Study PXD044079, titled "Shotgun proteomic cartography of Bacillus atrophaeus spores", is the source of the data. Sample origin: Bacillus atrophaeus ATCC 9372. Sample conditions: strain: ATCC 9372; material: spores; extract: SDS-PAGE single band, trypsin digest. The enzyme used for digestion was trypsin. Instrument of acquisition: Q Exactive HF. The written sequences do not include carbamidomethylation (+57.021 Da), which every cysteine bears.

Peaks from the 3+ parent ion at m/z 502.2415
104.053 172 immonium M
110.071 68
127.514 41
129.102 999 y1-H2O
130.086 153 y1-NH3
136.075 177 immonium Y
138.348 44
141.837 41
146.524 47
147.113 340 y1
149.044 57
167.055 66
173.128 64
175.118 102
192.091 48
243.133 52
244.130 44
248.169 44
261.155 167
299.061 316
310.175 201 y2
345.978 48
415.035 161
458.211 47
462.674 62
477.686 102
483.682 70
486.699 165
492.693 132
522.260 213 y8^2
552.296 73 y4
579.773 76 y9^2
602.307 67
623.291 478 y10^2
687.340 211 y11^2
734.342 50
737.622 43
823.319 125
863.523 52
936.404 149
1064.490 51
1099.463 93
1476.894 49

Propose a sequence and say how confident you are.
MKSDGRYDEIYK, probability 99%

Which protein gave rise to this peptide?
Glutamine ABC transporter (Glutamine-binding lipoprotein) (BATR1942_11435, A0ABM5LZH1), residues 255 to 266.